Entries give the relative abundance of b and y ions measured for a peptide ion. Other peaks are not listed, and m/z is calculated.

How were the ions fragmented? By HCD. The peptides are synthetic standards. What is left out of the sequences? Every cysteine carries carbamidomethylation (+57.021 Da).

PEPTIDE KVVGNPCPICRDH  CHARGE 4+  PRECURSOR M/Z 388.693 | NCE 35
797.372, 270 "y6"
700.320, 290 "y5"
595.356, 50 "b6"
587.235, 440 "y4"
527.732, 40 "y8++"
498.303, 130 "b5"
479.205, 170 "y7++"
427.205, 50 "y3"
399.190, 659 "y6++"
384.261, 150 "b4"
352.157, 180 "y8+++"
350.663, 100 "y5++"
327.239, 70 "b3"
298.182, 60 "b6++"
271.104, 30 "y2"
228.171, 40 "b2"
156.077, 999 "y1"

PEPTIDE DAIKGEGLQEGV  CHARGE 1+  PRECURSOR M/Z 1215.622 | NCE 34
1100.595, 80 "y11"
1098.543, 80 "b11"
1041.521, 180 "b10"
1029.557, 120 "y10"
916.473, 599 "y9"
912.479, 200 "b9"
788.378, 240 "y8"
784.420, 250 "b8"
731.357, 30 "y7"
671.336, 180 "b7"
614.314, 569 "b6"
602.314, 30 "y6"
545.293, 20 "y5"
485.272, 999 "b5"
432.209, 140 "y4"
428.250, 80 "b4"
304.150, 30 "y3"
300.155, 280 "b3"
187.071, 200 "b2"
175.108, 60 "y2"
118.086, 10 "y1"

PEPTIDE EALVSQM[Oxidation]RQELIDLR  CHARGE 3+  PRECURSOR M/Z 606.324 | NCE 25
886.499, 30 "y7"
844.462, 20 "y14++"
808.943, 160 "y13++"
758.441, 30 "y6"
752.401, 350 "y12++"
702.867, 999 "y11++"
659.351, 120 "y10++"
629.398, 50 "y5"
595.322, 70 "y9++"
521.804, 30 "y8++"
516.314, 40 "y4"
413.239, 20 "b4"
403.230, 20 "y3"
314.171, 90 "b3"
288.203, 180 "y2"
201.087, 110 "b2"

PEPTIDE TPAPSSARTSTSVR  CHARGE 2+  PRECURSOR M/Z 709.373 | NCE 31
1243.628, 500 "b13"
1148.602, 113 "y11"
768.400, 81 "b8"
658.849, 290 "y13++"
650.347, 274 "y6"
610.323, 226 "y12++"
574.805, 500 "y11++"
549.299, 97 "y5"
482.762, 113 "y9++"
270.145, 370 "b3"
199.108, 370 "b2"
175.119, 999 "y1"

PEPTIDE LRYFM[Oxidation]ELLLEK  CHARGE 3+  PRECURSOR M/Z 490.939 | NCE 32
1082.570, 40 "b8"
969.486, 130 "b7"
891.486, 40 "y7"
856.402, 739 "b6"
744.450, 290 "y6"
727.360, 300 "b5"
679.363, 60 "y10++"
615.408, 340 "y5"
580.324, 909 "b4"
519.781, 10 "y8++"
502.324, 999 "y4"
485.247, 40 "b7++"
433.256, 190 "b3"
428.705, 130 "b6++"
389.239, 619 "y3"
364.183, 210 "b5++"
290.666, 40 "b4++"
276.155, 509 "y2"
270.192, 160 "b2"
251.665, 30 "y4++"
217.132, 20 "b3++"
147.113, 400 "y1"

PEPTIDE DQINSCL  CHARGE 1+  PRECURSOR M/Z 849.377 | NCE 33
606.292, 10 "y5"
558.252, 70 "b5"
493.208, 40 "y4"
471.220, 60 "b4"
379.165, 80 "y3"
357.177, 190 "b3"
292.133, 260 "y2"
244.093, 999 "b2"

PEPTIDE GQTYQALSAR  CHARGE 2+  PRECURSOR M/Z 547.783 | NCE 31
909.479, 999 "y8"
808.431, 719 "y7"
645.368, 939 "y6"
517.309, 839 "y5"
450.198, 30 "b4"
446.272, 290 "y4"
404.719, 30 "y7++"
333.188, 370 "y3"
323.188, 20 "y6++"
287.135, 310 "b3"
246.156, 50 "y2"
186.087, 709 "b2"
175.119, 120 "y1"

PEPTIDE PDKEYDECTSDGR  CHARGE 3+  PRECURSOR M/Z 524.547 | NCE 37
1231.453, 40 "y10"
1102.411, 70 "y9"
939.347, 60 "y8"
877.357, 80 "b7"
824.320, 140 "y7"
748.315, 100 "b6"
737.791, 30 "y12++"
695.278, 360 "y6"
680.278, 20 "y11++"
633.288, 130 "b5"
535.247, 769 "y5"
519.198, 20 "b8++"
470.225, 160 "b4"
439.182, 50 "b7++"
434.199, 649 "y4"
374.661, 110 "b6++"
348.142, 30 "y6++"
347.167, 200 "y3"
341.182, 100 "b3"
268.127, 30 "y5++"
232.140, 999 "y2"
217.603, 10 "y4++"
213.087, 100 "b2"
175.119, 80 "y1"